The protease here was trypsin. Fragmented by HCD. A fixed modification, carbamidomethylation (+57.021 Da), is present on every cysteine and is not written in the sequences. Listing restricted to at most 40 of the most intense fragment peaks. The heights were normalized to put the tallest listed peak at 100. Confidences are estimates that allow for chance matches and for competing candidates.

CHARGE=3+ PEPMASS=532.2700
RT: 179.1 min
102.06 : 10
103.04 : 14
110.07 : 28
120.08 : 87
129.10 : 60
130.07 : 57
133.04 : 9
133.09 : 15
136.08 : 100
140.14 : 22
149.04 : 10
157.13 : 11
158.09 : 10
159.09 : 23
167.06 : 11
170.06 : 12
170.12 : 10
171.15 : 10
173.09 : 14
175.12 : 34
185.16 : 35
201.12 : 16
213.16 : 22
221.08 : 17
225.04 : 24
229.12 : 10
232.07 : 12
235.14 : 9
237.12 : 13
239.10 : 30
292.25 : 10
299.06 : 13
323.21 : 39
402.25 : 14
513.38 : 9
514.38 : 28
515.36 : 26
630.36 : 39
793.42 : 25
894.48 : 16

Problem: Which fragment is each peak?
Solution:
y1	175.12
y3	402.25
y5	630.36
y6	793.42
y7	894.48
b2	213.16
y1-NH3	158.09
a2	185.16
imm. E	102.06
imm. C(cam)	133.04
imm. Y	136.08
imm. W	159.09

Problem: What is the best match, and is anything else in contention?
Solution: VLACWATYVENLR (90%)

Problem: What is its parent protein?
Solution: Nesprin-2 (SYNE2, Q8WXH0), residues 584 to 596.

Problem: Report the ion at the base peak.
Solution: m/z 136.08 corresponds to imm. Y, i.e. the immonium ion of tyrosine.

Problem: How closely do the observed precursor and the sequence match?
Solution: m/z (calc) = 532.2731; error = -5.7 ppm.

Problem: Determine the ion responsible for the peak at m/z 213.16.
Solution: The signal at m/z 213.16 corresponds to b2, namely the first 2 residues (VL), charge 1+.